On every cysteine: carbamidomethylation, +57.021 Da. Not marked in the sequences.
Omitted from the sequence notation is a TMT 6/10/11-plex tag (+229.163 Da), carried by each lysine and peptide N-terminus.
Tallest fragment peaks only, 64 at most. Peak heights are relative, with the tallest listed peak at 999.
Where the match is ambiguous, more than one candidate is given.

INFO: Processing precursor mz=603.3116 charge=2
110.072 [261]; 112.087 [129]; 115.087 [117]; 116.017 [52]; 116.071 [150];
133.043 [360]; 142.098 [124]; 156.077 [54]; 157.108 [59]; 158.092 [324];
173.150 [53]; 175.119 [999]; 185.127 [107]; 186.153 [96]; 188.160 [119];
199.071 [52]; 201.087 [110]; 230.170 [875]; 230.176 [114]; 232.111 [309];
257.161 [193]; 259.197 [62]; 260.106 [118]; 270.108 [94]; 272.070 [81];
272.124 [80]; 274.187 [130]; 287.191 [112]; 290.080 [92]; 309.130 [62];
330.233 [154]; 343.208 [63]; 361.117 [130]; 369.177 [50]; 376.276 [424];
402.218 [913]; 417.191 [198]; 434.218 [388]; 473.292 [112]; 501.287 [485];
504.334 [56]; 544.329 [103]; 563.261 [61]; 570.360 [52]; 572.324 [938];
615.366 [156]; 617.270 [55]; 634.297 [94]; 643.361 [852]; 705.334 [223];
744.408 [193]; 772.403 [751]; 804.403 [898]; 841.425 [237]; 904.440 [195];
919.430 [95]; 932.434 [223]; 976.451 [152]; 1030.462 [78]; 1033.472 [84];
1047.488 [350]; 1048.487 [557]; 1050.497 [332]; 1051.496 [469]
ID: GDVAAECVR (99%)
Chemical formula: C46[13C]4H85N14[15N]O17S
Bond coverage: 8 of 8
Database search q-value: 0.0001
Source protein: Catechol O-methyltransferase domain-containing protein 1 (COMTD1, Q86VU5)
Residues: 225-233
Residues whose order the peaks leave open: none
Fragment annotation: imm. R-NH3 at 112.087, imm. C(cam) at 133.043, y1-H2O at 157.108, y1-NH3 at 158.092, y1 at 175.119, internal-AE at 201.087, intact tag at 230.170, internal-CV-CO at 232.111, y2-NH3 at 257.161, a1 at 259.197, internal-CV at 260.106, internal-EC-H2O at 272.070, internal-AAE at 272.124, y2 at 274.187, b1 at 287.191, internal-EC at 290.080, internal-AEC at 361.117, b2 at 402.218, y3-NH3 at 417.191, y3 at 434.218, a3 at 473.292, b3 at 501.287, a4 at 544.329, y4 at 563.261, b4 at 572.324, a5 at 615.366, y5-NH3 at 617.270, y5 at 634.297, b5 at 643.361, y6 at 705.334, a6 at 744.408, b6 at 772.403, y7 at 804.403, a7 at 904.440, y8 at 919.430, b7 at 932.434

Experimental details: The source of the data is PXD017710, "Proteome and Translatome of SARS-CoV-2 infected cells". In terms of species, the sample is from Homo sapiens. Conditions of this sample: run type: fraction series; material: cells; fraction: 1. Proteins were digested with trypsin. Fragmentation by HCD; spectra measured on Q Exactive HF.